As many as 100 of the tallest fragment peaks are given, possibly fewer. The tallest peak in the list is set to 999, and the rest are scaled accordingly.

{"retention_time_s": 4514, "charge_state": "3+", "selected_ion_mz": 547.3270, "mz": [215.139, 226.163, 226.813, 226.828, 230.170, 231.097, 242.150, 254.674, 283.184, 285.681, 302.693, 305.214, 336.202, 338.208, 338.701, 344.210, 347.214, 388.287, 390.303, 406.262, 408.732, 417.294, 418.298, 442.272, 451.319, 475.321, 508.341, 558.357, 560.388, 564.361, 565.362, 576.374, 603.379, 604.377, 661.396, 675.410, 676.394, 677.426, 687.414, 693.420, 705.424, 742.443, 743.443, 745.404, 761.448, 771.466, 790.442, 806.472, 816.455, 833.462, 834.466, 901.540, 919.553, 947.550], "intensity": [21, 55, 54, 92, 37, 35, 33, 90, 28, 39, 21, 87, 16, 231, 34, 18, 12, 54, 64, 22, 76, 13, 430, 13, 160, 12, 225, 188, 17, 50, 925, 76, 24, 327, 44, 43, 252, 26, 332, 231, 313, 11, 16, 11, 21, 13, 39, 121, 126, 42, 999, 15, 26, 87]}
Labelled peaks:
  834.466 b4
  565.362 y3
  418.298 b1
  687.414 b3-H2O
  604.377 b2
  705.424 b3
  676.394 y4-NH3
  693.420 y4
  508.341 y2
  451.319 y1
  816.455 b4-H2O
  806.472 a4
  254.674 y2++
  947.550 b5
  305.214 intact tag
  390.303 a1
  226.163 y1++
  675.410 y4-H2O
  231.097 internal-TE
  338.701 y4-NH3++
  242.150 internal-IQ
  283.184 y3++
  919.553 a5
  677.426 a3
  347.214 y4++
Proposed sequence: [+304.2071]-LWTEIQGGK[+304.2071] - very strong, 99%
PTMs: a TMTpro tag on the N-terminus and a TMTpro tag on K9
Intensity explained: 80%
Bond coverage: 8 of 8
From protein: DapD protein (dapD, Q6MM68)
Location: 8-16
Precursor neutral mass: 1638.959 Da
Stretches of unproven order: none

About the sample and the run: Sample organism: Bdellovibrio bacteriovorus HD100. Sample conditions: strain: HD100 and K-12 MG1655; material: cell pellet; genotype: wild type; medium: Ca/HEPES buffer. The digestion used trypsin. The mass spectrometer was Orbitrap Fusion Lumos.